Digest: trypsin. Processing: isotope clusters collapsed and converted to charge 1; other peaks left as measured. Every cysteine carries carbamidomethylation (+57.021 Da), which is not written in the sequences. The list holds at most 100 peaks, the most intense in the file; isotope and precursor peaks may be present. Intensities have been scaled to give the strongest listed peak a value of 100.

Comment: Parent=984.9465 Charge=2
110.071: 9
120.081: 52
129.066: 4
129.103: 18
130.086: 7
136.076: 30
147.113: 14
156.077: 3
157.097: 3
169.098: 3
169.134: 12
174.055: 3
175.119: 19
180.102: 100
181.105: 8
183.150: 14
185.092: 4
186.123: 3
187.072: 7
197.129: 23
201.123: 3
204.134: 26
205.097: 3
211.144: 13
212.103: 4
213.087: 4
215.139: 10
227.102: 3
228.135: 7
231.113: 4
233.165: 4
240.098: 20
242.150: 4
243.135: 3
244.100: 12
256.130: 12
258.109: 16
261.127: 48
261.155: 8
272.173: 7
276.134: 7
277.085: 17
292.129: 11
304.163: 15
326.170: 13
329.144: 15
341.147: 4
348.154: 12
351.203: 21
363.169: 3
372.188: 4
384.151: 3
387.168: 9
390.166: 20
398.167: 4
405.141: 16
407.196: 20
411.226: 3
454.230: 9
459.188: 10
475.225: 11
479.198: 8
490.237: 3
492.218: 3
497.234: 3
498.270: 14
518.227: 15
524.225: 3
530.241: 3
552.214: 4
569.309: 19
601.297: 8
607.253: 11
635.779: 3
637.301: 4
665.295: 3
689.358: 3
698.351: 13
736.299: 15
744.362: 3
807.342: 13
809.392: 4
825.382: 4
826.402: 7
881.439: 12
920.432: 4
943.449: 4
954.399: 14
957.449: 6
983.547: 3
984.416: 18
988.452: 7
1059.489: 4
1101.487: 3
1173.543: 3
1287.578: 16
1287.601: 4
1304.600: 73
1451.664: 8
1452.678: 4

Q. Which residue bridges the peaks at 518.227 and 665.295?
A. The spacing of 147.068 matches phenylalanine (F), whose residue mass is 147.068.

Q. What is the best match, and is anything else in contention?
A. LM[Oxidation]EQFPSYMQEAFFGK
P(correct): 0.99

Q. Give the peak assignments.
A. 1304.600: y11, 120.081: immonium F, 261.127: b2, 136.076: immonium Y, 204.134: y2, 197.129: b2-CH4SO, 351.203: y3, 390.166: b3, 569.309: y5, 129.103: y1-H2O, 1287.578: y11-NH3, 405.141: internal-M[Oxidation]EQ, 736.299: internal-PSYMQE, 329.144: internal-QEA, 518.227: b4, 498.270: y4, 147.113: y1, 326.170: b3-CH4SO, 698.351: y6, 348.154: internal-PSY, 607.253: internal-PSYMQ, 454.230: b4-CH4SO, 1451.664: y12, 601.297: b5-CH4SO, 479.198: internal-PSYM, 130.086: y1-NH3, 826.402: y7, 957.449: y8, 552.214: internal-M[Oxidation]EQF, 1452.678: y12 iso1, 809.392: y7-NH3, 637.301: a5, 186.123: y2-H2O, 665.295: b5

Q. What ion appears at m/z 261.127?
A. m/z 261.127, ion b2, the first 2 residues (LM), charge 1+.

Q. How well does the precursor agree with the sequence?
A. The m/z calculates to 984.9472, so the error is -0.7 ppm.

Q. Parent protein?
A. LOW QUALITY PROTEIN: histone-lysine N-methyltransferase 2C (LOC118268575, A0A9R0EAN7, Spodoptera frugiperda), residues 1112 to 1127 (other genes whose proteins hold it: 2).